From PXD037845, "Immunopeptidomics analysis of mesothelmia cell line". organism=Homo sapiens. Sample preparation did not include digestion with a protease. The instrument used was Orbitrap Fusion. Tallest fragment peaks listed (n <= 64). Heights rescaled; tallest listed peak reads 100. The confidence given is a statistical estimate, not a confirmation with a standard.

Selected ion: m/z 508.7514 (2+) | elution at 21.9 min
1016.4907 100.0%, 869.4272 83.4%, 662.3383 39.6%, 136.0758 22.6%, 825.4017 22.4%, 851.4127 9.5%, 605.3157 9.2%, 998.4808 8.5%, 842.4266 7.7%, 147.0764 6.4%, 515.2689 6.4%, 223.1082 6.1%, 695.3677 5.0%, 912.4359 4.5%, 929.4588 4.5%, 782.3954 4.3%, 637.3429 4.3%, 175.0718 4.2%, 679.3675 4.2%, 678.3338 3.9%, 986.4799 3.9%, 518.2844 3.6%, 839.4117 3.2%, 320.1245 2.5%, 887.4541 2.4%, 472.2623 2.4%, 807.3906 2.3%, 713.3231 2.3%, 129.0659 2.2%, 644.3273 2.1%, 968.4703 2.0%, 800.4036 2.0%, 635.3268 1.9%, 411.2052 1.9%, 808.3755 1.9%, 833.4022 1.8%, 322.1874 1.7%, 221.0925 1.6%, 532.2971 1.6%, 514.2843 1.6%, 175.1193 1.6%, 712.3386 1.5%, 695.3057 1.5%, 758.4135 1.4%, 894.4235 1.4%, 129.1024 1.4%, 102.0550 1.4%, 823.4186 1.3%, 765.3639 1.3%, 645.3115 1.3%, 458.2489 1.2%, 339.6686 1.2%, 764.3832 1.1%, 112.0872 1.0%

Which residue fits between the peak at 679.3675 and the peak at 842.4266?
They sit 163.0591 apart, and that matches tyrosine (Y) (residue mass 163.0633).

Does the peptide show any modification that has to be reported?
No, none.

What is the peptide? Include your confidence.
SSYGSGRRF - confident, 99%

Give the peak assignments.
  112.0872 R-NH3 immonium
  136.0758 Y immonium
  147.0764 a2
  175.0718 b2
  320.1245 b3-H2O
  322.1874 y2
  518.2844 y4-NH3
  605.3157 y5-NH3
  662.3383 y6-NH3
  679.3675 y6
  695.3057 b7
  823.4186 a8
  825.4017 y7-NH3
  833.4022 b8-H2O
  842.4266 y7
  851.4127 b8
  912.4359 y8-NH3
  929.4588 y8
  1016.4907 precursor

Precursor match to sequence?
Calc. m/z 508.7490, error +4.6 ppm.

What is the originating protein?
Heterogeneous nuclear ribonucleoprotein A1 (HNRNPA1, P09651), residues 364 to 372 (not unique: other genes encoding it, 2).